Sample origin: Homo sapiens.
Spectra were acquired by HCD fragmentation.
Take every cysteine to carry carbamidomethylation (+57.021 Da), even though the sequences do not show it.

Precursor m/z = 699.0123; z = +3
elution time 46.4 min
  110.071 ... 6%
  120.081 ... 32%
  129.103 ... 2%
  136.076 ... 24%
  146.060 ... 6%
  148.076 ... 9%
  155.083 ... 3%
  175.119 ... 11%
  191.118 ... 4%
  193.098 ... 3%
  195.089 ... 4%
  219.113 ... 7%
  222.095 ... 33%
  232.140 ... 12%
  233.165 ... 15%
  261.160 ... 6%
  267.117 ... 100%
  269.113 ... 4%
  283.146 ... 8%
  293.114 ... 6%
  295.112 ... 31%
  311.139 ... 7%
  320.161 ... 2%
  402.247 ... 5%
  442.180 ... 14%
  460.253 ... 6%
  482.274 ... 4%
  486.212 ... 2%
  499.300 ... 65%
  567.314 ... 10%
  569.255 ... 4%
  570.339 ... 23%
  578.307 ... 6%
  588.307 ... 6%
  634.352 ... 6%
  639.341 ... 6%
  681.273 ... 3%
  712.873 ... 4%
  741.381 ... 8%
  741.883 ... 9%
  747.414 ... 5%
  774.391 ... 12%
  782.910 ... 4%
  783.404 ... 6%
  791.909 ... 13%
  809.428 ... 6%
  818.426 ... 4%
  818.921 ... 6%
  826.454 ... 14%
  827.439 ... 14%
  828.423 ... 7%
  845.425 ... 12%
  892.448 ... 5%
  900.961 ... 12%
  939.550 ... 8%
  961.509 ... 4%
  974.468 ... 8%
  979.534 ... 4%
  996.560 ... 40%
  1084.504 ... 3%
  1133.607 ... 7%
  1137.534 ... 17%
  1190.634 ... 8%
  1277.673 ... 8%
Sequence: MYFATGFSGHGLQQAPGIGR, 0.99
Modifications: none
Mass error: +2.2 ppm
Bond coverage: 15 of 19
Protein match: FAD-dependent oxidoreductase domain-containing protein 1 (FOXRED1, Q96CU9)
Taxon: Homo sapiens
Precursor neutral mass: 2094.015 Da
Order taken from the database: M1-Y2, G11-L12, G17-I18
Peak identities:
  110.071 ... 6% (imm(H))
  120.081 ... 32% (imm(F))
  129.103 ... 2% (none)
  136.076 ... 24% (imm(Y))
  146.060 ... 6% (none)
  148.076 ... 9% (none)
  155.083 ... 3% (internal PG)
  175.119 ... 11% (y_1+)
  191.118 ... 4% (internal FA-CO)
  193.098 ... 3% (none)
  195.089 ... 4% (internal GH)
  219.113 ... 7% (internal FA)
  222.095 ... 33% (none)
  232.140 ... 12% (y_2+)
  233.165 ... 15% (none)
  261.160 ... 6% (none)
  267.117 ... 100% (a_2+)
  269.113 ... 4% (none)
  283.146 ... 8% (internal YF-CO)
  293.114 ... 6% (none)
  295.112 ... 31% (b_2+)
  311.139 ... 7% (internal YF)
  320.161 ... 2% (internal FAT)
  402.247 ... 5% (y_4+)
  442.180 ... 14% (b_3+)
  460.253 ... 6% (none)
  482.274 ... 4% (y_5-NH3+)
  486.212 ... 2% (none)
  499.300 ... 65% (y_5+)
  567.314 ... 10% (y_11++)
  569.255 ... 4% (none)
  570.339 ... 23% (y_6+)
  578.307 ... 6% (none)
  588.307 ... 6% (none)
  634.352 ... 6% (none)
  639.341 ... 6% (y_13++)
  681.273 ... 3% (none)
  712.873 ... 4% (y_14++)
  741.381 ... 8% (y_15++)
  741.883 ... 9% (y_15++ iso1)
  747.414 ... 5% (none)
  774.391 ... 12% (none)
  782.910 ... 4% (y_16-H2O++)
  783.404 ... 6% (none)
  791.909 ... 13% (y_16++)
  809.428 ... 6% (y_8-NH3+)
  818.426 ... 4% (y_17-H2O++)
  818.921 ... 6% (y_17-NH3++)
  826.454 ... 14% (y_8+)
  827.439 ... 14% (none)
  828.423 ... 7% (none)
  845.425 ... 12% (none)
  892.448 ... 5% (y_18-NH3++)
  900.961 ... 12% (y_18++)
  939.550 ... 8% (none)
  961.509 ... 4% (none)
  974.468 ... 8% (none)
  979.534 ... 4% (y_10-NH3+)
  996.560 ... 40% (y_10+)
  1084.504 ... 3% (none)
  1133.607 ... 7% (none)
  1137.534 ... 17% (none)
  1190.634 ... 8% (y_12+)
  1277.673 ... 8% (y_13+)